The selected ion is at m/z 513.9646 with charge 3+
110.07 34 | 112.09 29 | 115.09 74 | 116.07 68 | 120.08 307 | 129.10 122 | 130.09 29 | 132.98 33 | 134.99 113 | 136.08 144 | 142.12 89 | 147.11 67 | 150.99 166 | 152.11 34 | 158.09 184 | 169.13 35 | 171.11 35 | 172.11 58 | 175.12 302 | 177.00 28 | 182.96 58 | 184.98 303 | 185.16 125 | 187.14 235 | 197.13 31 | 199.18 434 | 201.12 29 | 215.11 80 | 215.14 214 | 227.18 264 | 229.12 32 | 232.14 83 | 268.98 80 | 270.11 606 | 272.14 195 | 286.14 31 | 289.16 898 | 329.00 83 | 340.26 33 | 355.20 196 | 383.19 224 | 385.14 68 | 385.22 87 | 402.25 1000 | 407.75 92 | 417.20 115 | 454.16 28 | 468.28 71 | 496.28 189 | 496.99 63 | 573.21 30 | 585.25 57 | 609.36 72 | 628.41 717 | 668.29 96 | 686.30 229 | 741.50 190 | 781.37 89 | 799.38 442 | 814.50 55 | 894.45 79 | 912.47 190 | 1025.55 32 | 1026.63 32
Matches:
1. LTSDPGDIIILLGGR (prob. 99%)
Formula: C68H118N18O22; Calculated mass: 1538.8668 Da; Precursor error: +3.3 ppm; Intensity explained: 74%; Cleavages seen: 11 of 14; Precursor neutral mass: 1538.872 Da
Fragment ions:
* 175.12 = y1 +R
* 232.14 = y2 +G
* 289.16 = y3 +G
* 402.25 = y4 +L
* 628.41 = y6 +IL
* 741.50 = y7 +I
* 1026.63 = y10 +GDI
* 215.14 = b2 +LT
* 417.20 = b4 +SD
* 686.30 = b7 +PGD
* 799.38 = b8 +I
* 912.47 = b9 +I
* 1025.55 = b10 +I
* 158.09 = y1-NH3
* 215.11 = y2-NH3
* 272.14 = y3-NH3
* 385.22 = y4-NH3
* 197.13 = b2-H2O
* 668.29 = b7-H2O
* 781.37 = b8-H2O
* 894.45 = b9-H2O
* 187.14 = a2
* 171.11 = int. LG
* 199.18 = int. II-CO
* 201.12 = int. DI-CO
* 227.18 = int. II
* 229.12 = int. DI
* 270.11 = int. DPG
* 286.14 = int. GDI
* 340.26 = int. III
* 383.19 = int. PGDI
* 385.14 = int. DPGD
* 496.28 = int. PGDII
* 609.36 = int. PGDIII
* 112.09 = imm R-NH3

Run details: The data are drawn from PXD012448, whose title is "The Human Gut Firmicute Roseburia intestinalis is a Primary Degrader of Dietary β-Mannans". The sample material stems from Roseburia intestinalis L1-82. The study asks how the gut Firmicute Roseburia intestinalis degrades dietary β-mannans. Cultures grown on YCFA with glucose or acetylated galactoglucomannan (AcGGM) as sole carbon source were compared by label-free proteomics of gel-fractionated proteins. Sample details: strain: L1-82; genome: PRJNA30005; medium: YCFA with 0.5% glucose; time: mid-exponential phase. Protease used: trypsin. Recorded with HCD fragmentation (instrument: Q Exactive).